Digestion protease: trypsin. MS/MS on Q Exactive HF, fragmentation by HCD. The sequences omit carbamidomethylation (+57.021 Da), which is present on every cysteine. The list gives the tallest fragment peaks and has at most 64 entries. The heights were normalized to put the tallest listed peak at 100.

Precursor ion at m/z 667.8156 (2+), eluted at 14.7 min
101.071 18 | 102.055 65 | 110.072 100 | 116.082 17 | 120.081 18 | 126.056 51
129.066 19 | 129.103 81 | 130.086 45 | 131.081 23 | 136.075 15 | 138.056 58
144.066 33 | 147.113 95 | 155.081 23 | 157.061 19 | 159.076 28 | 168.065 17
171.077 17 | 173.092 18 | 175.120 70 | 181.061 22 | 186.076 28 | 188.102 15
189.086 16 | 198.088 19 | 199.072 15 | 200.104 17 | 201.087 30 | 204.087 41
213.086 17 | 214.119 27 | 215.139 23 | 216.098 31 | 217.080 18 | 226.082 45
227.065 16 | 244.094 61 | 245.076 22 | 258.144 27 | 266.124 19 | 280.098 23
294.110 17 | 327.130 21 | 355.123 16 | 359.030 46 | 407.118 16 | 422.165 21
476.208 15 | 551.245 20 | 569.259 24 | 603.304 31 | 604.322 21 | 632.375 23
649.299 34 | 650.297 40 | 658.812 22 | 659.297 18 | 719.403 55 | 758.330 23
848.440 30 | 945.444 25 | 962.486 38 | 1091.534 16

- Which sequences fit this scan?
  1. ENENESSLREK, firm, 99%

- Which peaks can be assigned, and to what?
  y1+ at 147.11, y1-H2O+ at 129.10, a1+ at 102.06, b2+ at 244.09, y6+ at 719.40, y1-NH3+ at 130.09, b2-H2O+ at 226.08, y8+ at 962.49, a2+ at 216.10, y7+ at 848.44, y2-H2O+ at 258.14, y5+ at 632.38, prec-H2O++ at 658.81, prec-NH3++ at 659.30, y9+ at 1091.53, b2-NH3+ at 227.07, b3-H2O+ at 355.12

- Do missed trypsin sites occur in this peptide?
  Missed cleavage count: 1; located after R9.